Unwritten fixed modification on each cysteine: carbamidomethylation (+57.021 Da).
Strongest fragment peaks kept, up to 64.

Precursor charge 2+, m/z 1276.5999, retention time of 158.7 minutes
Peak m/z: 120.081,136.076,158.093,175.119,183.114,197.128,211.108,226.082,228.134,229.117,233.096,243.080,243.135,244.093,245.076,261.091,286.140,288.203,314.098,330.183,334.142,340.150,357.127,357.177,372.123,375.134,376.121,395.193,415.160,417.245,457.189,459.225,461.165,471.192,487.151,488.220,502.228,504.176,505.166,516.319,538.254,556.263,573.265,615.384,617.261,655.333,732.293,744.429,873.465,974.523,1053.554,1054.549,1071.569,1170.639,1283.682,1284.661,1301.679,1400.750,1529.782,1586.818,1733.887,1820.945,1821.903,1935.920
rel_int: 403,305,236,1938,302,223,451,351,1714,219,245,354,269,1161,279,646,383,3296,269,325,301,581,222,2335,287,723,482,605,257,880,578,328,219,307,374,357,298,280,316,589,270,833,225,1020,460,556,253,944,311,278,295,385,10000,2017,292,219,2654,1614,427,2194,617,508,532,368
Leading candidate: LNEMEDSFGEVMVPTEEVVEIR, probability 99%
Modified residues: none | Molecular formula: C109H174N26O40S2 | Matched intensity: 90% | Taxon: Proteus mirabilis | Observed mass: 2551.185 Da
Annotated peaks: Imm-F at 120.081; y(1)-NH3+ at 158.093; y(1)+ at 175.119; int VP at 197.128; b(2)-NH3+ at 211.108; int NE-H2O at 226.082; b(2)+ at 228.134; int EV at 229.117; int EM-CO at 233.096; int EM-H2O at 243.080; int EI at 243.135; int NE at 244.093; int ED at 245.076; int EM at 261.091; int GEV at 286.140; y(2)+ at 288.203; int VMV at 330.183; int FGE at 334.142; b(3)-NH3+ at 340.150; b(3)+ at 357.177; int NEM at 375.134; int MED at 376.121; y(3)+ at 417.245; int EVMV at 459.225; b(4)-NH3+ at 471.192; b(4)+ at 488.220; int NEME at 504.176; y(4)+ at 516.319; int PTEEV at 556.263; y(5)+ at 615.384; b(5)+ at 617.261; int PTEEVV at 655.333; b(6)+ at 732.293; y(6)+ at 744.429; y(7)+ at 873.465; y(8)+ at 974.523; y(9)-H2O+ at 1053.554; y(9)-NH3+ at 1054.549; y(9)+ at 1071.569; y(10)+ at 1170.639; y(11)-H2O+ at 1283.682; y(11)-NH3+ at 1284.661; y(11)+ at 1301.679; y(12)+ at 1400.750; y(13)+ at 1529.782; y(14)+ at 1586.818; y(15)+ at 1733.887; y(16)+ at 1820.945; y(17)+ at 1935.920

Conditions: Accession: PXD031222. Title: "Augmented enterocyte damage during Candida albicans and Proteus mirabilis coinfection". Species listed for the study: Candida albicans and Proteus mirabilis HI4320. Recorded for this sample: strain: HI4320; medium: KBM cell culture medium; treatment: none (unconditioned medium); time: 5 h. Digestion enzyme: trypsin. Measured on Q Exactive HF.